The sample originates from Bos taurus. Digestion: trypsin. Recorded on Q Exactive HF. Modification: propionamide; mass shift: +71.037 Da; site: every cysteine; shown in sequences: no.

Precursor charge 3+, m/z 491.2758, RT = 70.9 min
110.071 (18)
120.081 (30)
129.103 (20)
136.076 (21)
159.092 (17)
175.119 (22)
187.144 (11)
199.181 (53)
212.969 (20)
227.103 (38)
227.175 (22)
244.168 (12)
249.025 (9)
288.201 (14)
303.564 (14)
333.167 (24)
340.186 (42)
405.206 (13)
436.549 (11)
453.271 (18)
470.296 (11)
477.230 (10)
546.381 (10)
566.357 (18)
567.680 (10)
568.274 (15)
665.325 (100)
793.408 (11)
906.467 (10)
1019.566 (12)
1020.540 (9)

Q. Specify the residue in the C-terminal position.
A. R, arginine.

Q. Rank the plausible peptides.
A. LLPELLQPYTER - 99%

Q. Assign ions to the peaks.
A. immonium Y (136.076), y1 (175.119), a2 (199.181), PE internal (227.103), b2 (227.175), y5(2+) (333.167), LPE internal (340.186), y3 (405.206), b4 (453.271), b5 (566.357), y4 (568.274), y5 (665.325), y7 (906.467)

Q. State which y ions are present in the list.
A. y1, y3, y4, y5 and y7.